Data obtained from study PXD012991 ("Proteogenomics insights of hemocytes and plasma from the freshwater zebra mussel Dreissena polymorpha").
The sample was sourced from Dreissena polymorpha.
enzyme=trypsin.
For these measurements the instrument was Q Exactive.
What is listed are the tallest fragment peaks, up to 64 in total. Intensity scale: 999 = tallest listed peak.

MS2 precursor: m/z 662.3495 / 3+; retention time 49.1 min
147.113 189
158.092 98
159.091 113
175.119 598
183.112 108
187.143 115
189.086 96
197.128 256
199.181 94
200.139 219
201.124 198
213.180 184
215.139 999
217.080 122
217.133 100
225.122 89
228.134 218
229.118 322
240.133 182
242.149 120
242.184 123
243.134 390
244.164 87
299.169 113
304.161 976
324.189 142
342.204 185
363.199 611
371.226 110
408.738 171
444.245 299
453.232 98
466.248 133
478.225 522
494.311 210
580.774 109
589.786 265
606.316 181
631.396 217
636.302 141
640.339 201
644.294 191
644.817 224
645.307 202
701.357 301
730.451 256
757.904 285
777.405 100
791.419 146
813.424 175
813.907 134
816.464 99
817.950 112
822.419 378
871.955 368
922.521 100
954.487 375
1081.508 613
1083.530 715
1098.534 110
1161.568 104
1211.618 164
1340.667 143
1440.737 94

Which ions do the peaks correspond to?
{"y1 +R": 175.12, "y2 +E": 304.16, "y6": 816.46, "y6++": 408.74, "y7++ +D": 466.25, "y10++ +QND": 644.82, "y11++ +I": 701.36, "y12++ +L": 757.90, "y13++ +E": 822.42, "y14++ +V": 871.96, "b2 +EI": 243.13, "b3 +V": 342.20, "y1-NH3": 158.09, "y10-NH3++": 636.30, "y13-H2O++": 813.42, "y13-NH3++": 813.91, "b2-H2O": 225.12, "b3-H2O": 324.19, "b4-H2O": 453.23, "a2": 215.14, "internal-VE-CO": 201.12, "internal-VE": 229.12, "internal-IQ": 242.15, "internal-KL": 242.18}

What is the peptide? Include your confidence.
EIVELIQNDDKLRDER (confidence 99%)

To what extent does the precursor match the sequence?
The mass error is +2.1 ppm, as the calculated m/z is 662.3481.

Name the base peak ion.
m/z 215.139 is labelled a2, which refers to the first 2 residues (EI), charge 1+, minus CO.

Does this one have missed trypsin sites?
2; cleavage was missed after K11 and R13.